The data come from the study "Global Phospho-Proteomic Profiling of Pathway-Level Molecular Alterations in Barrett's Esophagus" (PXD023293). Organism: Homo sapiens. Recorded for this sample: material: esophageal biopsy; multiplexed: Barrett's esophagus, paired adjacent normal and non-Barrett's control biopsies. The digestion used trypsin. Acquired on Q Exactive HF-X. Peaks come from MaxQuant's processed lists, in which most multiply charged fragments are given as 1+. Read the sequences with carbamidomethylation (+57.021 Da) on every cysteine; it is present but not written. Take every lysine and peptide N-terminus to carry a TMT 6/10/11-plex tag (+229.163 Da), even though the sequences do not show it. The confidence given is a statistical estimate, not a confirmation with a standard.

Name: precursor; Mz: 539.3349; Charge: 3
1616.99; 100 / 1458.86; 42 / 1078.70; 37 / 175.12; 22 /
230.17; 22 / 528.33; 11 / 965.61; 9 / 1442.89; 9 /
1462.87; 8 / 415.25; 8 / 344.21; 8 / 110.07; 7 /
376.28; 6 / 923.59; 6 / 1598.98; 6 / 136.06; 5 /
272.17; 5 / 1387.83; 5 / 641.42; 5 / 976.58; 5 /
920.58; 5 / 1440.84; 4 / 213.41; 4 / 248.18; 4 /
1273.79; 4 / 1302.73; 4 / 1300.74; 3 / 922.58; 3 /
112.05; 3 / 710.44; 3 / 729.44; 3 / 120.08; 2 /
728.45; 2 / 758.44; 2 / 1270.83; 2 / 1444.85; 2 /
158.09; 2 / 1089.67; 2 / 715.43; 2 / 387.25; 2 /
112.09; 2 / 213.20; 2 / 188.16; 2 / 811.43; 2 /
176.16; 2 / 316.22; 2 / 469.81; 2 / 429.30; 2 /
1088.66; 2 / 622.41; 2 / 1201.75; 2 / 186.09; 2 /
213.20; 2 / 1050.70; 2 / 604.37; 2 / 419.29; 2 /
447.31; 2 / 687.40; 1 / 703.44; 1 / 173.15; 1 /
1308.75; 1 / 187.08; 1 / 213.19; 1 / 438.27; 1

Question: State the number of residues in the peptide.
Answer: Length: 11 residues.

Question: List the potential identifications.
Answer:
#1 NALLSLAKGDR [0.99]

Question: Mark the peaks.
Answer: 175.12: y1 +R; 1088.66: y8; 1201.75: y9 +L; 344.21: b1 +N; 415.25: b2 +A; 528.33: b3 +L; 641.42: b4 +L; 728.45: b5 +S; 158.09: y1-NH3; 687.40: y4-NH3; 758.44: y5-NH3; 710.44: b5-H2O; 316.22: a1; 387.25: a2; 112.09: Imm-R-NH3; 230.17: cleaved tag; 1089.67: y8 M+1

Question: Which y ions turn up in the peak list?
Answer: y1, y8 and y9.

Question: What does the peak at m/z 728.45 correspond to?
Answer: Assignment for m/z 728.45: b5, i.e. the first 5 residues (NALLS), charge 1+.

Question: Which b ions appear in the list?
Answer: b1, b2, b3, b4 and b5.

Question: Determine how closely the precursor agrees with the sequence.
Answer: Calculation gives m/z 539.3347, hence an error of +0.4 ppm.